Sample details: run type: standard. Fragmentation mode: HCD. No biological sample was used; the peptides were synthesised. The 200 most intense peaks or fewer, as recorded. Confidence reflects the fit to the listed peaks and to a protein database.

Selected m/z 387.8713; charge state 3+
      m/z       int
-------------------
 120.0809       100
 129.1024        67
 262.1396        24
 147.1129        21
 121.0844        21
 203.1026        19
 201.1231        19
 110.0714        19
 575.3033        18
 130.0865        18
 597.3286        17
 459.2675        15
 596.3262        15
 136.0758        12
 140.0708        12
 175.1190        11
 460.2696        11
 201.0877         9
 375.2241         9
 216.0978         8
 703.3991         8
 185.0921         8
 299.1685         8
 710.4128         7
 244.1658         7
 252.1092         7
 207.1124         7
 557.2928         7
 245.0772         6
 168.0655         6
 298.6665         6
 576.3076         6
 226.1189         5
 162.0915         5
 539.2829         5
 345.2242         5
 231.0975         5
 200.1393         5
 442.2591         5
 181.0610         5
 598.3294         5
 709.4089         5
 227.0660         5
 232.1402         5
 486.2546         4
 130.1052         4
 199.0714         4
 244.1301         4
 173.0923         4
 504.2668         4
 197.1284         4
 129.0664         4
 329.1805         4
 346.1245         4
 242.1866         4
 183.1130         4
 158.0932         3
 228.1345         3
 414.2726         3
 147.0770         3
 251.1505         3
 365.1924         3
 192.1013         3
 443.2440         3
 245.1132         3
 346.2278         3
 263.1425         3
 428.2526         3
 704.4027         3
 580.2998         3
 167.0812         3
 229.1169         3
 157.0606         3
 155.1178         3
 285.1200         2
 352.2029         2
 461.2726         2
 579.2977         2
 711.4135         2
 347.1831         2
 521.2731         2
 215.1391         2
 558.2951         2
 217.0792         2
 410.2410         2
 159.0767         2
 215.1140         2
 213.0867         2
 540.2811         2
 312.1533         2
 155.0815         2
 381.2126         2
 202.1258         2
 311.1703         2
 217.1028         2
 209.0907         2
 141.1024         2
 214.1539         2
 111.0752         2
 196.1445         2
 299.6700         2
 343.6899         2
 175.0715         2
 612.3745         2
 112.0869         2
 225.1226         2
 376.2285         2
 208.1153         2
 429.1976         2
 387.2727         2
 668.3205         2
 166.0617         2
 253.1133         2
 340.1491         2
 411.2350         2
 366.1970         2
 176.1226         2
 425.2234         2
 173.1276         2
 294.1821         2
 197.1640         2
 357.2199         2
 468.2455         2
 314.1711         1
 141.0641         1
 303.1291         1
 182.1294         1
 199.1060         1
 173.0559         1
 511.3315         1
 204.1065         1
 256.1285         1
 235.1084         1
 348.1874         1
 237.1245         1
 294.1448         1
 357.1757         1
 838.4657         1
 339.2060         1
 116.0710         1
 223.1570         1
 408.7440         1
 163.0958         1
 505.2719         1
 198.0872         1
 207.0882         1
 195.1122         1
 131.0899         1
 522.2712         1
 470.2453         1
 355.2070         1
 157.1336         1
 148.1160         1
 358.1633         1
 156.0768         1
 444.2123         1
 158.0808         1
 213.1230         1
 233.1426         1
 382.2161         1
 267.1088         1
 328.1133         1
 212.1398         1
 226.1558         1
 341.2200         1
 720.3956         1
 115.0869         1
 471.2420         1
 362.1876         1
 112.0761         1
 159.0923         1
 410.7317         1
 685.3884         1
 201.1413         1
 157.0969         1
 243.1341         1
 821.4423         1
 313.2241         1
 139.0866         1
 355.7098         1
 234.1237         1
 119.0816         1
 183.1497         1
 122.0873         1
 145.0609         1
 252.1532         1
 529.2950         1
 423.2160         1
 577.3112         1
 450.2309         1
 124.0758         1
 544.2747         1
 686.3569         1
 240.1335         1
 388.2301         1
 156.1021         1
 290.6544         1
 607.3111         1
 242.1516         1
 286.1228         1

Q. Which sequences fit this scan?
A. TEDLKAEIDK
Certainty: almost certain, 99%

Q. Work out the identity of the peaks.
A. 129.1024 -> y1-H2O, 262.1396 -> y2, 147.1129 -> y1, 203.1026 -> a2, 575.3033 -> y5, 130.0865 -> y1-NH3, 375.2241 -> y3, 703.3991 -> y6, 557.2928 -> y5-H2O, 576.3076 -> y5 13C, 231.0975 -> b2, 486.2546 -> y4-H2O, 130.1052 -> y1-H2O 13C, 244.1301 -> y2-H2O, 504.2668 -> y4, 329.1805 -> int. KAE, 346.1245 -> b3, 245.1132 -> y2-NH3, 263.1425 -> y2 13C, 428.2526 -> int. DLKA, 704.4027 -> y6 13C, 352.2029 -> y6++, 558.2951 -> y5-H2O 13C, 213.0867 -> b2-H2O, 311.1703 -> int. KAE-H2O, 343.6899 -> y6-NH3++, 376.2285 -> y3 13C, 429.1976 -> int. AEID, 340.1491 -> int. EDL-H2O, 314.1711 -> int. AEI, 204.1065 -> a2 13C, 408.7440 -> y7++, 505.2719 -> y4 13C, 131.0899 -> y1-NH3 13C, 148.1160 -> y1 13C, 358.1633 -> int. EDL, 328.1133 -> b3-H2O, 685.3884 -> y6-H2O, 313.2241 -> int. LKA, 577.3112 -> y5 13C2
Likely also present: FSSQIHNLGR (3+, m/z 386.87): 175.1190 -> y1, 232.1402 -> y2, 235.1084 -> b2, 345.2242 -> y3, 459.2675 -> y4, 596.3262 -> y5, 709.4089 -> y6